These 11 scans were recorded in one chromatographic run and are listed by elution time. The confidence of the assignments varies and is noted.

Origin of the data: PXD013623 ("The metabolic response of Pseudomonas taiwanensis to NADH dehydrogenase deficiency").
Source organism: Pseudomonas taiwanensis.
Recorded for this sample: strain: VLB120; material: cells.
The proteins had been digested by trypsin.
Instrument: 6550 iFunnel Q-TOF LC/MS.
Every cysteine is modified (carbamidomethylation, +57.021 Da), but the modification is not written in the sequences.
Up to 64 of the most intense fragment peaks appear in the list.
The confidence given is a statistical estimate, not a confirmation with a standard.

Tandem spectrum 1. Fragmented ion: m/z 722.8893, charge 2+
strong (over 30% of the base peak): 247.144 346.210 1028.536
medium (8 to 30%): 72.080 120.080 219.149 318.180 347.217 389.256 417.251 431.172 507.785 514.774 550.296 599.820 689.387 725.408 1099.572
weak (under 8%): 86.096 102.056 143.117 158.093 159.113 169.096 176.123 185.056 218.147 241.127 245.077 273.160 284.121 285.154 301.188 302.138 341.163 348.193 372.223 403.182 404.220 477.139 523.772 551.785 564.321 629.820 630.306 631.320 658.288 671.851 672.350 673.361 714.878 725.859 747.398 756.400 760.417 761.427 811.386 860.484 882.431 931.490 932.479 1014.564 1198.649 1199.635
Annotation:
72.08	imm V
86.10	imm L/I
102.06	imm E
120.08	imm F
169.10	internal AP
218.15	y2
219.15	a2
247.14	b2
318.18	internal FVA
346.21	b3
389.26	a4
417.25	b4
514.77	y11++
550.30	y12++
599.82	y13++
672.35	y7-NH3
673.36	y14++
689.39	y7
756.40	b8
760.42	y8
931.49	y10
1028.54	y11
1099.57	y12
1198.65	y13
Best candidate: VFVAPGNAGTAIEAK [99%]
Chemical formula: C65H105N17O20
Taxon: Pseudomonas taiwanensis
Measured neutral mass: 1443.764 Da
Order taken from the database: G6-N7, G9-E13, A14-K15

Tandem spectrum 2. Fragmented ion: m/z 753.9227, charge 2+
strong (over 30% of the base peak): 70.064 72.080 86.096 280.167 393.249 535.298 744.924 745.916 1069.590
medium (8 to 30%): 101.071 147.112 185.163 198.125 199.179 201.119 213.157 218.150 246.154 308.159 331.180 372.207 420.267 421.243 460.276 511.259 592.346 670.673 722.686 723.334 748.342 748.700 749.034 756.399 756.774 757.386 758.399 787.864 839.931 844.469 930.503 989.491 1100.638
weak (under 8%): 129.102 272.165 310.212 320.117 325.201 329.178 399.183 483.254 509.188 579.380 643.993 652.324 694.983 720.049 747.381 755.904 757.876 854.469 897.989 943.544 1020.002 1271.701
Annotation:
70.06	imm P
72.08	imm V
86.10	imm L/I
101.07	a1
129.10	y1-H2O
147.11	y1
198.13	a2
218.15	y2
308.16	b3-NH3
310.21	internal PVL
329.18	y3-H2O
421.24	b4-NH3
460.28	y4
535.30	y10++
592.35	b6
744.92	precursor-H2O++
930.50	b9-H2O
1069.59	y10
1271.70	b12-H2O
Best candidate: QPVLPGDQLVLEAK [90%]
Chemical formula: C68H115N17O21
Taxon: Pseudomonas taiwanensis
Measured neutral mass: 1505.831 Da
Order taken from the database: Q1-L4, P5-G6, D7-V10, L11-E12

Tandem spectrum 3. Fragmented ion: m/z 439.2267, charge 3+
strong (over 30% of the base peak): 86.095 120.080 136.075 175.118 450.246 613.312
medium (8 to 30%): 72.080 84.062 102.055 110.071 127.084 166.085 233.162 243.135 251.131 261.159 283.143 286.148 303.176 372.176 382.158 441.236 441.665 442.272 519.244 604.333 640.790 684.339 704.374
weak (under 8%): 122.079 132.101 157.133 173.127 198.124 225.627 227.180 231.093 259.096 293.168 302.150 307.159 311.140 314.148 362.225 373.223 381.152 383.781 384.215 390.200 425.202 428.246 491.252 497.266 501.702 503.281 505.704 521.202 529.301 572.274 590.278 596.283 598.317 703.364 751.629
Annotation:
86.10	imm L/I
102.06	imm E
120.08	imm F
136.08	imm Y
175.12	y1
225.63	y3++
233.16	a2
243.14	internal LE
261.16	b2
283.14	internal YF-CO
286.15	y2-NH3
303.18	y2
307.16	y4++
311.14	internal YF
372.18	internal LEE
390.20	b3
450.25	y3
491.25	a4
519.24	b4
596.28	y4-NH3
613.31	y4
684.34	y5
703.36	b6
Best candidate: FLEELAYFQR [99%]
Chemical formula: C63H90N14O17
Taxon: Pseudomonas taiwanensis
Measured neutral mass: 1314.658 Da
Order taken from the database: F1-L2

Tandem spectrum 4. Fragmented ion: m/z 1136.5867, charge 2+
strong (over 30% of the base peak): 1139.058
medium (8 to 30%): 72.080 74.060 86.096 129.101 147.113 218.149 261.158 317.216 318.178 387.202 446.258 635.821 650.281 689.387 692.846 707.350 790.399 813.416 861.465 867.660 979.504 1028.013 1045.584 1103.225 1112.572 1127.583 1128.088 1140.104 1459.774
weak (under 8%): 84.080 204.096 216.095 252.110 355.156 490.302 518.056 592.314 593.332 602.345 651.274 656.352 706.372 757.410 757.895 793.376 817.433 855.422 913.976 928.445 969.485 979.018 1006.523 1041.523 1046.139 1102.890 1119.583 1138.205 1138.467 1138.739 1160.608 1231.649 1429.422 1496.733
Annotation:
72.08	imm V
74.06	imm T
84.08	imm K-NH3
86.10	imm L/I
129.10	y1-H2O
147.11	y1
216.10	internal ASG
218.15	y2
261.16	b2
317.22	y3
318.18	b3
387.20	b4-H2O
446.26	y4
602.35	y6
689.39	y7
706.37	b14++
790.40	y16-NH3++
813.42	b8
855.42	b18-H2O++
861.47	y9
913.98	b19++
928.45	b9
969.49	b20-H2O++
1006.52	y21++
1028.01	b21++
1041.52	b10
1045.58	y11
1112.57	b11
1127.58	precursor-H2O++
1128.09	precursor-NH3++
1160.61	y12
1231.65	y13
1459.77	y15
Best candidate: LFGSIGTHDIADALTASGVEVAK [99%]
Chemical formula: C100H162N26O34
Taxon: Pseudomonas taiwanensis
Measured neutral mass: 2271.159 Da
Order taken from the database: L1-F2, S4-H8, A13-L14, T15-A16, G18-V19

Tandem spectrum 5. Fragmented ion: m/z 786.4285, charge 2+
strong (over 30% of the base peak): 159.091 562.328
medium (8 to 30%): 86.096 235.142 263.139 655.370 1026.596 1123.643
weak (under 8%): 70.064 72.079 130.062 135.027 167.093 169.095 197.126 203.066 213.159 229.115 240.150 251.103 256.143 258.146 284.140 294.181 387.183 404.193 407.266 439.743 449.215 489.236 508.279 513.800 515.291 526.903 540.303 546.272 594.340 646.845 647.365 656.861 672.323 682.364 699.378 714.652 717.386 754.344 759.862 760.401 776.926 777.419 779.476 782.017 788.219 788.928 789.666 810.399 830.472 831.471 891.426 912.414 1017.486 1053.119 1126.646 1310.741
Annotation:
70.06	imm P
72.08	imm V
86.10	imm L/I
159.09	imm W
213.16	internal VI
235.14	a2
256.14	internal WP-CO
263.14	b2
284.14	internal WP
294.18	internal PPV
407.27	internal PPVI
449.22	b3
513.80	y9++
546.27	b4
562.33	y10++
646.85	y11-NH3++
655.37	y11++
699.38	y6-H2O
717.39	y6
777.42	precursor-H2O++
830.47	y7
831.47	y7 13C
1026.60	y9
1123.64	y10
Best candidate: YVWPPVITALQER [90%]
Chemical formula: C75H114N18O19
Taxon: Pseudomonas taiwanensis
Measured neutral mass: 1570.842 Da
Order taken from the database: Y1-V2, P5-V6, T8-R13

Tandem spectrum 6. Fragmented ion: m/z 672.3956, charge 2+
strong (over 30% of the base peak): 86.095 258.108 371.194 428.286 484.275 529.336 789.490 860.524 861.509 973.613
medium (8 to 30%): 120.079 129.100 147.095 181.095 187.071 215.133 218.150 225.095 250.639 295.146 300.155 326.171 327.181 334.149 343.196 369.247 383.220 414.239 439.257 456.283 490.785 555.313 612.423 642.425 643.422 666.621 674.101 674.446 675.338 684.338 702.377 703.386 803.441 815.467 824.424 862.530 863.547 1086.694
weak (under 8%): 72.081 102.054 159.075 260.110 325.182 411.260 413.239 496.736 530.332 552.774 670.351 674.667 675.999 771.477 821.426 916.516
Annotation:
86.10	imm L/I
120.08	imm F
159.08	a2
187.07	b2
218.15	y2
258.11	b3
300.16	internal DAL
343.20	a4
369.25	internal ALLA
371.19	b4
411.26	y4-NH3
413.24	internal DALL
428.29	y4
456.28	a5
484.28	b5
529.34	y5
555.31	b6
642.43	y6
702.38	b7
771.48	y7-H2O
789.49	y7
815.47	b8
860.52	y8
916.52	b9
973.61	y9
1086.69	y10
Best candidate: ADALLAFLTPIAK [99%]
Chemical formula: C64H106N14O17
Measured neutral mass: 1342.777 Da
Order taken from the database: A1-D2, P10-I11, A12-K13

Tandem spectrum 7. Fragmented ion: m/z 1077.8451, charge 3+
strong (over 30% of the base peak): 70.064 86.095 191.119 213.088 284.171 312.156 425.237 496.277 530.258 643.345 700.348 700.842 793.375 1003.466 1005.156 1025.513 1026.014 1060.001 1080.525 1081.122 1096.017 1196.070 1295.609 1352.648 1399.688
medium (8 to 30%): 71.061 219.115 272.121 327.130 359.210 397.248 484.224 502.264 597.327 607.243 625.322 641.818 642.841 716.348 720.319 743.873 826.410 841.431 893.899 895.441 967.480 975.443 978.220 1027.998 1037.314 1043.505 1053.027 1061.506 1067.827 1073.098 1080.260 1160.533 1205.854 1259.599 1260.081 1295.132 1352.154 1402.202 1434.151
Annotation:
70.06	imm P
86.10	imm L/I
191.12	a2
219.12	b2
284.17	y2
312.16	internal PDV
425.24	internal PDVL
496.28	internal PDVLA
502.26	a5
530.26	b5
625.32	b6-H2O
643.35	b6
700.35	y13++
793.38	y15++
1003.47	y19++
1005.16	y29+++
1025.51	b10-NH3
1060.00	y20++
1259.60	y24++
1295.13	y25++
1399.69	y13
Best candidate: AFPDVLAEAQALGYAEADPTFDVEGIDAAHK [90%]
Chemical formula: C145H215N35O49
Measured neutral mass: 3230.513 Da
Order taken from the database: A1-F2, P3-V5, E8-A11, G13-E16, A17-D18, P19-A29, H30-K31

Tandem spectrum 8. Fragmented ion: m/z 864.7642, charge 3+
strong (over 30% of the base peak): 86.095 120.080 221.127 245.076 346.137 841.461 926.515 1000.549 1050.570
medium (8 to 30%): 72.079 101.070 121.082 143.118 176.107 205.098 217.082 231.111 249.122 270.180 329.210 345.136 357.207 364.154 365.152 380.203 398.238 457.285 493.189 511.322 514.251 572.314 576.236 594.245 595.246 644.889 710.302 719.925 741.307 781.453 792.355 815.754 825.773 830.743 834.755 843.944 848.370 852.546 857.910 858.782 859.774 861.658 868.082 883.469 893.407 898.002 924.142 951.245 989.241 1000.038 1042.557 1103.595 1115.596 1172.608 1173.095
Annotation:
72.08	imm V
86.10	imm L/I
101.07	imm Q
120.08	imm F
121.08	imm F 13C
205.10	internal FG
217.08	internal TD
221.13	a2
231.11	b2-H2O
245.08	internal DE
249.12	b2
346.14	b3-H2O
364.15	b3
457.29	y4
493.19	b4
514.25	internal PTVTD
572.31	y5
576.24	b5-H2O
594.25	b5
741.31	b6
815.75	y22+++
841.46	y15++
858.78	precursor-H2O+++
893.41	b8-H2O
898.00	y16++
926.52	y17++
1000.04	y18++
1050.57	y19++
1172.61	y21++
Best candidate: FTDETFGLPTVTDILQELDKPGR [90%]
Chemical formula: C116H182N28O39
Measured neutral mass: 2591.271 Da
Order taken from the database: P9-L18, K20-R23

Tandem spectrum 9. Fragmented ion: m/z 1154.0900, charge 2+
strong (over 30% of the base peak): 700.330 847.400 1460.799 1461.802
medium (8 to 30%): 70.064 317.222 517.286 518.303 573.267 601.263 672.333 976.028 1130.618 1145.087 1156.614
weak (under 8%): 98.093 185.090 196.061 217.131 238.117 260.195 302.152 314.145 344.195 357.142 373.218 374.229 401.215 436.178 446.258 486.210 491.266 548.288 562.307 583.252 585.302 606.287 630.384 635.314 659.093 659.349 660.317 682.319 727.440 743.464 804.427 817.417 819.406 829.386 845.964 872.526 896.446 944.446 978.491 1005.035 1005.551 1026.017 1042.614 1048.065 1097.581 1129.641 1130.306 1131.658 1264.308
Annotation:
70.06	imm P
185.09	a2
260.20	y2
302.15	internal GPF
317.22	y3
344.20	internal PFV
357.14	b4
436.18	b5-H2O
446.26	y4
491.27	internal PFVF
573.27	a6
583.25	b6-H2O
585.30	internal PSGPFV
601.26	b6
630.38	y6
672.33	a7
682.32	b7-H2O
700.33	b7
743.46	y7
804.43	y15++
819.41	a8
829.39	b8-H2O
847.40	b8
872.53	y8
944.45	b9
976.03	y18++
1042.61	y10
1048.07	y20++
1129.64	y11
1145.09	precursor-H2O++
1460.80	y14
1461.80	y14 13C
Best candidate: DPSGPFVFPAYSAVELIAEGIK [99%]
Chemical formula: C109H163N23O32
Taxon: Pseudomonas taiwanensis
Measured neutral mass: 2306.165 Da
Order taken from the database: D1-P2, S3-G4, P5-F6, A10-Y11, A13-V14, I17-A18, I21-K22

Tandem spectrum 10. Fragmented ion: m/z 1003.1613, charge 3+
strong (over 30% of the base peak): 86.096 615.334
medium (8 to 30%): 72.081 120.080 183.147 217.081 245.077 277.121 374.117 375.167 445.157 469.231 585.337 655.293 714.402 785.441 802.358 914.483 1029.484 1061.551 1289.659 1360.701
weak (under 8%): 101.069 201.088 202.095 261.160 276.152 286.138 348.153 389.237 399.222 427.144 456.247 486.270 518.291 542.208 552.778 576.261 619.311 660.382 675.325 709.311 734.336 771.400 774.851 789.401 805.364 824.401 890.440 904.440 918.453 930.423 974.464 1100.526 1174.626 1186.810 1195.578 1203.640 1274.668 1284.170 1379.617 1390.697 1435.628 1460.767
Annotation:
72.08	imm V
86.10	imm L/I
120.08	imm F
201.09	internal EA
217.08	a2
245.08	b2
261.16	internal IF
276.15	y2
286.14	internal VAD
348.15	internal FEA
374.12	b3
389.24	y3
399.22	internal LVAD
427.14	b4-H2O
445.16	b4
469.23	internal PELE
486.27	internal PIFQ
542.21	b5
585.34	internal PIFQV
615.33	y5
655.29	b6
714.40	y6
785.44	y7
802.36	b7
914.48	y8
930.42	b8
1029.48	b9
1061.55	y9
1100.53	b10
1174.63	y10
1289.66	y11
1360.70	y12
1435.63	b13
Best candidate: DEEAPIFQVADYGLVADLFEAVPELEK [99%]
Chemical formula: C138H207N29O46
Measured neutral mass: 3006.462 Da
Order taken from the database: D1-E2, D11-G13, L14-V15, P23-E24, E26-K27

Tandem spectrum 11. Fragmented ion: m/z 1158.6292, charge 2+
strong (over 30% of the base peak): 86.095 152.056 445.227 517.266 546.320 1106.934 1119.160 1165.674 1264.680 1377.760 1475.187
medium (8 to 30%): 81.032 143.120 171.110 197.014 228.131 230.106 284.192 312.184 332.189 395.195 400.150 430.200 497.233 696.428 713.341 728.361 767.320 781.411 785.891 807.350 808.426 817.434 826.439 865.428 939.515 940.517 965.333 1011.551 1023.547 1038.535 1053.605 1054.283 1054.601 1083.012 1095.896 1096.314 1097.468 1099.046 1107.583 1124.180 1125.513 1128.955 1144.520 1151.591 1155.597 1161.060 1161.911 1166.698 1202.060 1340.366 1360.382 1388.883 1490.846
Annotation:
86.10	imm L/I
143.12	a2
171.11	b2
284.19	b3
332.19	y3
546.32	y5
713.34	b8
808.43	y7
826.44	b9
939.52	b10
940.52	b10 13C
1151.59	y10
1165.67	b12
1264.68	y11
1377.76	y12
1490.85	y13
Best candidate: GLIEGGADLLLIETIFDTLNAK [45%] or GLIEGGADLILIETIFDTLNAK [45%]
Measured neutral mass: 2315.244 Da